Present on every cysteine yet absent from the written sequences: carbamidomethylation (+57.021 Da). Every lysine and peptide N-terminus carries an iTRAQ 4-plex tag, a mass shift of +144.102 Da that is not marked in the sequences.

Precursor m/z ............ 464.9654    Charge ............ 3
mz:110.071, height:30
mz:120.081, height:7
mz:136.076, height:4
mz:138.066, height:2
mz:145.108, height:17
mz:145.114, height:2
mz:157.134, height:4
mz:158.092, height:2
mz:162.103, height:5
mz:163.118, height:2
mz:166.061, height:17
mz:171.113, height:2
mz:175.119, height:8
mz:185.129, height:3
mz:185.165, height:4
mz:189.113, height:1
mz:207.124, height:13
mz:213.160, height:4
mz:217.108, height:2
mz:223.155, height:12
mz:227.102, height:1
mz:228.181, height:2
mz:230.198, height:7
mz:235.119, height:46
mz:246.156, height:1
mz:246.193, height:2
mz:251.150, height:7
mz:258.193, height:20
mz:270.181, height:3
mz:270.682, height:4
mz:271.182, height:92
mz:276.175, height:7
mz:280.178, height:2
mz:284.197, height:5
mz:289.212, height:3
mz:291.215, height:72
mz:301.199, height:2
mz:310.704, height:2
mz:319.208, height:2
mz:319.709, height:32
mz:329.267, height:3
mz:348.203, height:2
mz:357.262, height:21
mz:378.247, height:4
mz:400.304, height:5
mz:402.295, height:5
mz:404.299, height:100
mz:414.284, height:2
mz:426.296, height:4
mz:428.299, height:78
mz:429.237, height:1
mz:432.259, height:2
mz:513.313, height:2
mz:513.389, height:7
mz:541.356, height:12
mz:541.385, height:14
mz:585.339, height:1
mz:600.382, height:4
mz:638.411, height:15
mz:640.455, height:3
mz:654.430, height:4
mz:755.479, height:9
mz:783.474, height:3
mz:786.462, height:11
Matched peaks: 291.22 y1 | 404.30 y2 | 541.36 y3 | 271.18 y3^2 | 638.41 y4 | 319.71 y4^2 | 258.19 b1 | 357.26 b2 | 428.30 b3 | 541.39 b4 | 640.46 b5 | 755.48 b6 | 230.20 a1 | 329.27 a2 | 400.30 a3 | 513.39 a4 | 157.13 internal AI-28 | 171.11 internal VA | 185.13 internal AI | 185.17 internal IV-28 | 207.12 internal PH-28 | 213.16 internal IV | 223.16 internal HI-28 | 235.12 internal PH | 251.15 internal HI | 284.20 internal VAI | 348.20 internal PHI | 110.07 imm H | 145.11 whole tag
Ranking:
* LVAIVDPHIK: 99%
Modifications: only the fixed ones; Formula: C60[13C]6H113N15[15N]2O15; Error: -0.0 ppm; Matched intensity: 84%; Protein match: Neutral alpha-glucosidase AB (Ganab, Q8BHN3); Residues: 463-472; Order taken from the database: none

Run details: The sample was prepared from Mus musculus. Experimental condition: material: sperm; itraq mix: Cmtm4 knockout and wild type. Peptides were produced with trypsin as the protease. Instrument used: Q Exactive.